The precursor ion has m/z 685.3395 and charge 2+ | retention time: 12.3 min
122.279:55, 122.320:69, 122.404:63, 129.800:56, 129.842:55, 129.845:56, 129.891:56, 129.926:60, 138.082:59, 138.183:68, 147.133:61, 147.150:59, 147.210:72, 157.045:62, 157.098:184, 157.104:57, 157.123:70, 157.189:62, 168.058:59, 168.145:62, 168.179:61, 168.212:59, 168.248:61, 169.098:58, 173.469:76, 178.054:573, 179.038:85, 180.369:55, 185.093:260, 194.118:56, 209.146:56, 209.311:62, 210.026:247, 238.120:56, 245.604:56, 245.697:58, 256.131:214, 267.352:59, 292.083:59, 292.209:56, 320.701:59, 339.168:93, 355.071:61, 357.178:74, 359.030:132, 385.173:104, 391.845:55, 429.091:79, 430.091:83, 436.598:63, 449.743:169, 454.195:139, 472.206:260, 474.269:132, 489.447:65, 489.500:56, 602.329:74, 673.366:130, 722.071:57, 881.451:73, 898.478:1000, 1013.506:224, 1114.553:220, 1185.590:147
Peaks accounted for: 474.269: y4, 602.329: y5, 673.366: y6, 898.478: y8, 449.743: y8++, 1013.506: y9, 1114.553: y10, 1185.590: y11, 185.093: b2, 256.131: b3, 357.178: b4, 472.206: b5, 881.451: y8-NH3, 238.120: b3-H2O, 339.168: b4-H2O, 454.195: b5-H2O, 157.098: a2, 169.098: int. PA, 385.173: int. PATD
Proposed peptide: SPATDPQAQAQQK
Confidence in the match: 99%
PTMs: none; Molecular formula: C56H92N18O22; Monoisotopic mass: 1368.6634 Da; Precursor neutral mass: 1368.664 Da

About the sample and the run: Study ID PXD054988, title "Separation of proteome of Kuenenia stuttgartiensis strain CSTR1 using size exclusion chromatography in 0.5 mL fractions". Sample origin: Candidatus Kuenenia stuttgartensis. Sample conditions: run type: fraction series; strain: CSTR1; material: cell extract; extract: size exclusion fraction F4 (0.5 mL); fraction: F4. Enzyme: trypsin. Mass spectrometer Orbitrap Fusion, fragmentation HCD.